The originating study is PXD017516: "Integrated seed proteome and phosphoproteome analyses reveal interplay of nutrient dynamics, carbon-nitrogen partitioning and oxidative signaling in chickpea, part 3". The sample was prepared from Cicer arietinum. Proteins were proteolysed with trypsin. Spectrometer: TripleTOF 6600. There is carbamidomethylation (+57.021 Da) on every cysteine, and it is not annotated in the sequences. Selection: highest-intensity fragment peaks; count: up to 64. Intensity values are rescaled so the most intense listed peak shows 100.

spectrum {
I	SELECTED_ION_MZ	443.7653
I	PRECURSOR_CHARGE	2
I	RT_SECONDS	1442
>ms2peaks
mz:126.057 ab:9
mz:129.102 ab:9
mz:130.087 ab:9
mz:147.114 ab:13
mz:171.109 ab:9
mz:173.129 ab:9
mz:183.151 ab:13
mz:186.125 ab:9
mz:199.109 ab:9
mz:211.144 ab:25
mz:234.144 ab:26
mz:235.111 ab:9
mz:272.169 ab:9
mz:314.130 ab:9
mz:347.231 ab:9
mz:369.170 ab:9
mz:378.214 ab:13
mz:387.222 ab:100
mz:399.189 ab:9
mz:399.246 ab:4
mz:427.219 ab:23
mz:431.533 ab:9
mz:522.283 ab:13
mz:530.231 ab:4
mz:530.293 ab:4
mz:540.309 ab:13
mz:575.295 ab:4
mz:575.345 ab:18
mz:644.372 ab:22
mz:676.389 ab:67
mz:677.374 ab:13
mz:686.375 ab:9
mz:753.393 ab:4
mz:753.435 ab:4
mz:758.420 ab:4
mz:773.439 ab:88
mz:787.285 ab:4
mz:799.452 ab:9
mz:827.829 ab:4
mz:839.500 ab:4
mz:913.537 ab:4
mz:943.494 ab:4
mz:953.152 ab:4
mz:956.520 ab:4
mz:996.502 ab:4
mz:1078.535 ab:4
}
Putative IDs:
1. LPTDIISK | likely, 65%
2. LPTDILSK | unlikely, 35%
Measured neutral mass: 885.516 Da
Peaks accounted for (top candidate):
m/z 147.11: y1
m/z 234.14: y2
m/z 347.23: y3
m/z 575.35: y5
m/z 676.39: y6
m/z 773.44: y7
m/z 387.22: y7 2+
m/z 211.14: b2
m/z 427.22: b4
m/z 540.31: b5
m/z 129.10: y1-H2O
m/z 130.09: y1-NH3
m/z 378.21: y7-H2O 2+
m/z 522.28: b5-H2O
m/z 183.15: a2
m/z 199.11: int(PT)